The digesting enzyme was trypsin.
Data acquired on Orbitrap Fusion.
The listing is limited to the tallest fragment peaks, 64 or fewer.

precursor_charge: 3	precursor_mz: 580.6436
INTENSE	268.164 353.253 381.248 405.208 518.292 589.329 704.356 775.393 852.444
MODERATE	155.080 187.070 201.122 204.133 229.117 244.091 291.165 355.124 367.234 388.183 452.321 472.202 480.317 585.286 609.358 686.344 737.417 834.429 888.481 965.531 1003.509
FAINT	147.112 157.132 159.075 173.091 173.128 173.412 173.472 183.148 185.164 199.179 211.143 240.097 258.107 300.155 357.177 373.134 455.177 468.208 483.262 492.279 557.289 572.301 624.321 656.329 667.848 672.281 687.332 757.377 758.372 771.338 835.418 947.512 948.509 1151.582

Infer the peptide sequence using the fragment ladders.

The neutral mass is 1738.909 Da for the 3+ precursor at m/z 580.6436.

Starting from water plus a proton (19.018), the y series reads from the C-terminus:
y1 147.112: +128.094 = K
y2 204.133: +57.021 = G
y3 291.165: +87.032 = S
y4 405.208: +114.043 = N
y5 518.292: +113.084 = L/I
y6 589.329: +71.037 = A
y7 704.356: +115.027 = D
y8 775.393: +71.037 = A
y9 888.481: +113.088 = L/I
y10 1003.509: +115.028 = D
End of the y ladder to MH+: 736.41 = an open gap

b ladder as read from the N-terminus, with a proton (1.007) as the base:
b2 155.080: +154.073 = a gap (could be G + P, in either order)
b3 268.164: +113.084 = L/I
b4 381.248: +113.084 = L/I
b5 480.317: +99.069 = V
b6 609.358: +129.041 = E
b7 737.417: +128.059 = Q
b8 852.444: +115.027 = D
b9 965.531: +113.087 = L/I
b11 1151.582: +186.051 = a gap (could be A + D, or E + G, in either order)

What the steps support is <gap 154.073>LLVEQDLADALNSGK; they leave the rest open. Mass does not tell L from I, so L stands for either.

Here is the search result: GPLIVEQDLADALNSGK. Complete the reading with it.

The gap of 154.073 is GP, calculated 154.074.
Total: 1738.910 Da calculated, 1738.909 Da from the precursor.

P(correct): 0.99
Fragment ions: {"147.112": "y1+", "204.133": "y2+", "291.165": "y3+", "405.208": "y4+", "518.292": "y5+", "589.329": "y6+", "704.356": "y7+", "775.393": "y8+", "888.481": "y9+", "1003.509": "y10+", "155.080": "b2+", "268.164": "b3+", "381.248": "b4+", "480.317": "b5+", "609.358": "b6+", "737.417": "b7+", "852.444": "b8+", "965.531": "b9+", "1151.582": "b11+", "388.183": "y4-NH3+", "572.301": "y6-NH3+", "686.344": "y7-H2O+", "687.332": "y7-NH3+", "757.377": "y8-H2O+", "758.372": "y8-NH3+", "834.429": "b8-H2O+", "835.418": "b8-NH3+", "947.512": "b9-H2O+", "948.509": "b9-NH3+", "353.253": "a4+", "452.321": "a5+", "159.075": "AD-CO internal", "183.148": "PL-CO internal", "187.070": "AD internal", "201.122": "VE-CO internal", "211.143": "PL internal", "229.117": "VE internal", "240.097": "EQ-H2O internal", "244.091": "QD internal", "258.107": "EQ internal", "300.155": "DLA internal", "355.124": "EQD-H2O internal", "357.177": "VEQ internal", "373.134": "EQD internal", "472.202": "VEQD internal"}